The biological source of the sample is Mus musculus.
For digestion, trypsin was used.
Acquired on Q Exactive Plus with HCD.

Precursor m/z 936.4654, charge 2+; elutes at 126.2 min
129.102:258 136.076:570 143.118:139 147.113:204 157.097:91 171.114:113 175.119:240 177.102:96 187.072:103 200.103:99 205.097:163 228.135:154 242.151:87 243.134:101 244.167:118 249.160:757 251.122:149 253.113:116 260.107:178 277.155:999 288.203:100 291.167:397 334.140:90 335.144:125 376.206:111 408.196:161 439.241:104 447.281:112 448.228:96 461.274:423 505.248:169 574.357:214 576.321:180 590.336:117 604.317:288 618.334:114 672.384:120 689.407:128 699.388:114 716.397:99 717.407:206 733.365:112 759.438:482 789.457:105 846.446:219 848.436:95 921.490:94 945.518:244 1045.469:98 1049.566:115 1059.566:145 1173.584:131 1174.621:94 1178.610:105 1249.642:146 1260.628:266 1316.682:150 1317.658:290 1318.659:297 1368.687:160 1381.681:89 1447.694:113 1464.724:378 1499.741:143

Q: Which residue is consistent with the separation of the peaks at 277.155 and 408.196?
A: The difference is 131.041, which corresponds to methionine (M), residue mass 131.040.

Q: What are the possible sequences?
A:
- LYMFGSNNWGQLGLGSK (confident)

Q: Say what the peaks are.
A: 277.155 is b2 | 249.160 is a2 | 136.076 is immonium Y | 759.438 is y8 | 461.274 is y5 | 291.167 is y3 | 1464.724 is y14 | 1318.659 is y13 isotope | 1317.658 is y13 | 1260.628 is y12 | 129.102 is y1-H2O | 945.518 is y9 | 574.357 is y6 | 147.113 is y1 | 205.097 is int FG | 408.196 is b3 | 228.135 is int GLG | 1059.566 is y10 | 143.118 is int LG-CO | 171.114 is int LG | 1447.694 is y14-NH3 | 177.102 is int FG-CO | 242.151 is int QL

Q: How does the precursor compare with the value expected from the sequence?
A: Calculated m/z 936.4591 implies an error of +6.8 ppm.

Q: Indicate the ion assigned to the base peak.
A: m/z 277.155 is due to b2, that is, the first 2 residues (LY), charge 1+.

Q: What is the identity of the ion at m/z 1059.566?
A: The peak at m/z 1059.566 comes from y10, that is, the last 10 residues (NWGQLGLGSK), charge 1+.